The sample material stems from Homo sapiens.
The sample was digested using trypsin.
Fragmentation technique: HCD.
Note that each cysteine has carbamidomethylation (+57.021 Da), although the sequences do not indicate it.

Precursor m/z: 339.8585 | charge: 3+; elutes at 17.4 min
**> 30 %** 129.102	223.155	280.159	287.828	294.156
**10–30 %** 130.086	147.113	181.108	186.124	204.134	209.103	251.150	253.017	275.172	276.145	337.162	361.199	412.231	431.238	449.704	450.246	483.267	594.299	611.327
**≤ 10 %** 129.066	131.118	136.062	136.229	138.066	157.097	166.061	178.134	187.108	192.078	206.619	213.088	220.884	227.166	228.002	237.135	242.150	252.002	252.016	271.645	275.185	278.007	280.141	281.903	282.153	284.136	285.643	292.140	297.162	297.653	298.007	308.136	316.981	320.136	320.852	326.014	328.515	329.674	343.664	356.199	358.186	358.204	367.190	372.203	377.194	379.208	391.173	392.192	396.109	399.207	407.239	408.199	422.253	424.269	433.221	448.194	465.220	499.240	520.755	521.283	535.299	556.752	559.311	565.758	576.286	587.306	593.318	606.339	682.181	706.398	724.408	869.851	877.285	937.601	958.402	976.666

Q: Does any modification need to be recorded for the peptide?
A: None.

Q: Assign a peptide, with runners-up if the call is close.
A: GVHIQAHAGK (firm)

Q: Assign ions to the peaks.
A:
* 129.07 = int(AG)
* 129.10 = a2
* 130.09 = y1-NH3
* 147.11 = y1
* 157.10 = b2
* 181.11 = int(AH-CO)
* 186.12 = y2-H2O
* 187.11 = y2-NH3
* 204.13 = y2
* 206.62 = y4^2+
* 209.10 = int(AH)
* 223.16 = int(HI-CO)
* 237.14 = int(VH)
* 242.15 = int(IQ)
* 251.15 = int(HI)
* 275.17 = y3
* 276.15 = b3-H2O
* 280.14 = int(AHA)
* 287.83 = y8^3+
* 294.16 = b3
* 297.65 = y6-NH3^2+
* 320.85 = y9^3+
* 337.16 = int(QAH)
* 372.20 = b7^2+
* 379.21 = int(HIQ)
* 399.21 = b8-NH3^2+
* 407.24 = b4
* 408.20 = int(QAHA)
* 412.23 = y4
* 431.24 = y8^2+
* 450.25 = int(HIQA)
* 483.27 = y5
* 535.30 = b5
* 594.30 = y6-NH3
* 606.34 = b6
* 611.33 = y6
* 724.41 = y7